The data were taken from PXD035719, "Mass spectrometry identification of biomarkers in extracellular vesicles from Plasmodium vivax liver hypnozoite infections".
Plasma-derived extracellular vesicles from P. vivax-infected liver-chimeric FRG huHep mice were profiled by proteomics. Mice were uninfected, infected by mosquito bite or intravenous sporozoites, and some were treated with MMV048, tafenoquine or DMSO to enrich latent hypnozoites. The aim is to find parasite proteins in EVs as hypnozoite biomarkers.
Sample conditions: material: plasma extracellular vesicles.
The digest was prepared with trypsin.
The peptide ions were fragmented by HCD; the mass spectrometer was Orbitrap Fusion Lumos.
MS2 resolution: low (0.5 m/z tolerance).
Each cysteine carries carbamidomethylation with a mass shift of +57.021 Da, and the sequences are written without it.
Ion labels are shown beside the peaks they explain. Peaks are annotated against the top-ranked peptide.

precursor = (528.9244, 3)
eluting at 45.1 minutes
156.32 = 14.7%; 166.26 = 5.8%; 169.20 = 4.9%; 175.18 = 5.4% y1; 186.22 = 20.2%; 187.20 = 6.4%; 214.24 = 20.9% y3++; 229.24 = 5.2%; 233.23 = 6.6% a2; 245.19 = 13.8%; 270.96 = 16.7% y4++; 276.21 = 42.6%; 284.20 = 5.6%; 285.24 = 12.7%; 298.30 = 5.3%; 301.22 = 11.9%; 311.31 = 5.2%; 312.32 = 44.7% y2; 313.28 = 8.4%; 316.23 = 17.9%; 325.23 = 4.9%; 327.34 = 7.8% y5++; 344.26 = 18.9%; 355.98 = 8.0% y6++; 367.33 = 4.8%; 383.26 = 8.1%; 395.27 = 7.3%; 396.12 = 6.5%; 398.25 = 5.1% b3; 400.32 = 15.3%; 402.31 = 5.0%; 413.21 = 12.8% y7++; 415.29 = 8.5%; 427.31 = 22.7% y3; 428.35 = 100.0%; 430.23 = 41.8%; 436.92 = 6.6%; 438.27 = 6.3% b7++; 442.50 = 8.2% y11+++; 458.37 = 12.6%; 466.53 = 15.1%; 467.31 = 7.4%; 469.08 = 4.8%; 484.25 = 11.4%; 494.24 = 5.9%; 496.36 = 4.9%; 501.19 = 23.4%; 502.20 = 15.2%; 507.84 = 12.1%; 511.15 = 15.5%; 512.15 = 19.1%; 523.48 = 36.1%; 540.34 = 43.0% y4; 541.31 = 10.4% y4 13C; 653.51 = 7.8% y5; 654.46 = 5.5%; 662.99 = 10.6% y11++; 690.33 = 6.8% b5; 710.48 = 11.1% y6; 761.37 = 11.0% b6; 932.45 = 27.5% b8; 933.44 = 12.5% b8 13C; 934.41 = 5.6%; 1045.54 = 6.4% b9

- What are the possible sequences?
  1) M[Oxidation]LHEYANGLLDHR - very high, 99%

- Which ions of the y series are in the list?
  y1, y2, y3, y4, y5, y6, y7 and y11.